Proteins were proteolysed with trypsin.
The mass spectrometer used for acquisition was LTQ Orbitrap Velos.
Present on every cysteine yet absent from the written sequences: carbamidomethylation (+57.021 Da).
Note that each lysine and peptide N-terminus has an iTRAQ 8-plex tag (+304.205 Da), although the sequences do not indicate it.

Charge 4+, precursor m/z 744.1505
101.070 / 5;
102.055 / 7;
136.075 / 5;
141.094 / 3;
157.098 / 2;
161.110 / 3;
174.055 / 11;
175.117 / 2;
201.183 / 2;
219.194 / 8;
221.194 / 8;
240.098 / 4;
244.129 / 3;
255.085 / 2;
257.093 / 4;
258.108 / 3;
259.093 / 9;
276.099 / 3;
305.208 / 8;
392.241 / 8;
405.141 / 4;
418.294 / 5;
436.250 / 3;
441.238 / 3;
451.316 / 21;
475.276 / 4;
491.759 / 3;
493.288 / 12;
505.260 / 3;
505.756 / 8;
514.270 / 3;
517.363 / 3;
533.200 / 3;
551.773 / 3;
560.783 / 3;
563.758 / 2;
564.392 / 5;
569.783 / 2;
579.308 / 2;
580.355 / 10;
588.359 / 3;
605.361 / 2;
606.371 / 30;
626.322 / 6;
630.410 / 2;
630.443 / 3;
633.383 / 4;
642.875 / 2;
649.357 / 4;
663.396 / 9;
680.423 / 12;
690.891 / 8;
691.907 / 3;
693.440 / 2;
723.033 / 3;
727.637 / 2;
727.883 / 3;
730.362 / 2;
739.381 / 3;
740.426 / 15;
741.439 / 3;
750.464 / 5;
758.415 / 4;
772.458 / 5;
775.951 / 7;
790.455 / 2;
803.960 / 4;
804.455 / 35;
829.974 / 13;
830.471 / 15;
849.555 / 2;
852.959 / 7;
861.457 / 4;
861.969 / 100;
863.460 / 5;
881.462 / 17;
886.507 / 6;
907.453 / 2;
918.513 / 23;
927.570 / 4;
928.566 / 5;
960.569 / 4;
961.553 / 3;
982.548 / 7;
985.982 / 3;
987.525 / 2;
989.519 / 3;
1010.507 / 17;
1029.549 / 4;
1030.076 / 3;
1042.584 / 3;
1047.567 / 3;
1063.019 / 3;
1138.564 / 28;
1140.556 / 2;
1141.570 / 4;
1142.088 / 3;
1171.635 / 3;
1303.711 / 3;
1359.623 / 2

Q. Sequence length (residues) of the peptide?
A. 21 residues.

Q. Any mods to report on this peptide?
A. Yes. Modification(s): dioxidation on W5 and oxidation on M16.

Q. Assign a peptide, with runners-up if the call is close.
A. STIGW(+31.99)EQIDGAVDRIM(+15.99)VGLEK
Est. probability: 0.90

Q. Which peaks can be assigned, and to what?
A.
- imm Q, 101.070
- imm E, 102.055
- int. VG, 157.098
- int. EQ-H2O, 240.098
- int. EQ, 258.108
- int. GW(+31.99), 276.099
- b1, 392.241
- int. GW(+31.99)E, 405.141
- y1, 451.316
- b2-H2O, 475.276
- b2, 493.288
- int. GW(+31.99)EQ, 533.200
- y2, 580.355
- b3-H2O, 588.359
- b3, 606.371
- y8^2, 633.383
- b4, 663.396
- y9^2, 690.891
- y3, 693.440
- y10^2, 740.426
- y4, 750.464
- y12-CH4SO^2, 772.458
- y11^2, 775.951
- y12^2, 804.455
- y13-CH4SO^2, 829.974
- y13-CH4SO^2 M+1, 830.471
- y13-H2O^2, 852.959
- y20^3, 861.457
- y13^2, 861.969
- b5-H2O, 863.460
- b5, 881.462
- y14-CH4SO^2, 886.507
- y14^2, 918.513
- y15^2, 982.548
- b15^2, 989.519
- b6, 1010.507
- b16^2, 1063.019
- b7, 1138.564

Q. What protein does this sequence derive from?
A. AAA+ ATPase domain-containing protein (PHATRDRAFT_17504, B7FPI1), residues 421 to 441.